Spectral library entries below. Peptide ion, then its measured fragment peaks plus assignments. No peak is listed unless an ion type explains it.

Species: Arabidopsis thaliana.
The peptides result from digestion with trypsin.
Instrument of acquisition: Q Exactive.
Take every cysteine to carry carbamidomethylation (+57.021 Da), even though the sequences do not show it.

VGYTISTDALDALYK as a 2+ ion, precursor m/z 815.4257
BEGIN PEAKS
403.197 | 148 b4-H2O
421.215 | 82 b4
494.299 | 119 y4
516.291 | 26 b5-H2O
609.325 | 80 y5
722.417 | 51 y6
793.447 | 100 y7
806.411 | 19 p-H2O(2+)
908.478 | 120 y8
1009.526 | 244 y9
1021.535 | 86 b10
1078.545 | 40 y10-H2O
1096.556 | 1000 y10
1209.645 | 379 y11
1310.696 | 275 y12
END PEAKS
Reliability: confident, 99%

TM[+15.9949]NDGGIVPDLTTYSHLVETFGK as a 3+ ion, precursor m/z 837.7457
BEGIN PEAKS
351.209 | 43 y3
452.249 | 29 y4
574.189 | 20 b6-H2O
581.296 | 41 y5
641.319 | 20 y11(2+)
680.366 | 41 y6
691.850 | 24 y12(2+)
748.400 | 43 y13(2+)
786.339 | 19 b8-H2O
793.453 | 49 y7
804.359 | 20 b8
845.436 | 51 y15-H2O(2+)
854.437 | 457 y15(2+)
903.972 | 161 y16(2+)
930.505 | 56 y8
1017.539 | 149 y9
1180.603 | 99 y10
1281.654 | 148 y11
1382.708 | 158 y12
1495.779 | 65 y13
1689.846 | 71 y15-H2O
1707.868 | 1000 y15
1806.934 | 85 y16
END PEAKS
Reliability: confident, 99%

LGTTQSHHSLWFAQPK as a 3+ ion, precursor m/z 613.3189
BEGIN PEAKS
355.197 | 141 b4-H2O
443.263 | 106 y4
466.227 | 72 b9-H2O(2+)
475.232 | 90 b9(2+)
557.300 | 119 y9(2+)
590.335 | 242 y5
607.312 | 131 p-H2O(3+)
615.807 | 41 b11-H2O(2+)
625.831 | 134 y10(2+)
660.339 | 62 y11-H2O(2+)
669.352 | 218 y11(2+)
689.344 | 50 b12-H2O(2+)
698.351 | 59 b12(2+)
724.864 | 261 b13-H2O(2+)
733.371 | 185 y12(2+)
774.896 | 90 y13-H2O(2+)
776.414 | 323 y6
783.900 | 422 y13(2+)
834.418 | 319 y14(2+)
853.928 | 400 y15-H2O(2+)
862.933 | 1000 y15(2+)
889.499 | 130 y7
931.443 | 86 b9-H2O
949.455 | 116 b9
976.530 | 395 y8
1044.521 | 66 b10-H2O
1113.593 | 341 y9
1250.650 | 103 y10
END PEAKS
Reliability: confident, 99%